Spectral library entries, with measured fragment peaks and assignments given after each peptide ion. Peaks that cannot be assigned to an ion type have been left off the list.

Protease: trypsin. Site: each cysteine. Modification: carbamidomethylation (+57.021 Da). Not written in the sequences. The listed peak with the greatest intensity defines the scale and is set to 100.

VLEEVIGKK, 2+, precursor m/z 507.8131
213.158, 22 = b2
275.212, 18 = y2
299.208, 25 = int IGK
314.212, 7 = a3
332.226, 50 = y3
342.201, 11 = b3
445.310, 31 = y4
458.279, 6 = y8^2+
471.238, 15 = b4
544.380, 39 = y5
673.425, 31 = y6
784.458, 24 = y7-H2O
802.452, 100 = y7
915.550, 19 = y8
Certainty: almost certain